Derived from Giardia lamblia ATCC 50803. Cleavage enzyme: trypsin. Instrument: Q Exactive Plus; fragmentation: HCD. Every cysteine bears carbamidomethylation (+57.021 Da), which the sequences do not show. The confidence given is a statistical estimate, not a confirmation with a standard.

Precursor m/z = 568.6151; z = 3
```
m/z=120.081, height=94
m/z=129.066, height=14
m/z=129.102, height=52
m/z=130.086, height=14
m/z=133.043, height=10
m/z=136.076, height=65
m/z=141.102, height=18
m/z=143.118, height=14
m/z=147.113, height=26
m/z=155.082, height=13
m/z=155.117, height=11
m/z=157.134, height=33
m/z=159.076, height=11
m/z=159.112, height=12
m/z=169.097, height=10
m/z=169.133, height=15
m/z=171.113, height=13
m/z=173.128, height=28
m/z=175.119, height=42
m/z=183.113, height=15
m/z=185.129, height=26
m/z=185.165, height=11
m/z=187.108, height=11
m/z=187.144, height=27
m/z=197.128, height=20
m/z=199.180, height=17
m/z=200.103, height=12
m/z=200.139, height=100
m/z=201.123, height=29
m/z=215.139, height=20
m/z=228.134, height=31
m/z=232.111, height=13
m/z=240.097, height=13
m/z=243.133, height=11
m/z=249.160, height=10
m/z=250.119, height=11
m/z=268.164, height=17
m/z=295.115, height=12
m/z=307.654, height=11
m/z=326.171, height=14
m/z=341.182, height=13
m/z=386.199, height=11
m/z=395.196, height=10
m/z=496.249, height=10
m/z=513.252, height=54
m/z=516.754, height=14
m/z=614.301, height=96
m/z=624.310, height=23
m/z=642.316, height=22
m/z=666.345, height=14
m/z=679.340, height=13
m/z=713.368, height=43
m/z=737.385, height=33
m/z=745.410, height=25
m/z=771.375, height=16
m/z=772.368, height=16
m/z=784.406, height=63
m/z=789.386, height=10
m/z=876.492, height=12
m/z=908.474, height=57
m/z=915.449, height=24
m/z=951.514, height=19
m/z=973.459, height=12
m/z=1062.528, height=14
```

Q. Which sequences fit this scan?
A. QASVQQFMAVTGSGHR
Match probability: 99%

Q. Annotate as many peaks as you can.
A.
m/z 175.119: y1
m/z 513.252: y5
m/z 614.301: y6
m/z 307.654: y6++
m/z 713.368: y7
m/z 784.406: y8
m/z 915.449: y9
m/z 200.103: b2
m/z 386.199: b4
m/z 642.316: b6
m/z 789.386: b7
m/z 496.249: b5-H2O
m/z 624.310: b6-H2O
m/z 771.375: b7-H2O
m/z 772.368: b7-NH3
m/z 973.459: b9-H2O
m/z 120.081: Imm-F

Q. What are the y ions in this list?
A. y1, y5, y6, y7, y8 and y9.

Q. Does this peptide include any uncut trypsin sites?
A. No, none.

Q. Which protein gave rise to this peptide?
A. UBA-like domain-containing protein (GL50803_0012885, A8BU21, Giardia intestinalis), residues 3 to 18.

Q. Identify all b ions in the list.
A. b2, b4, b6 and b7.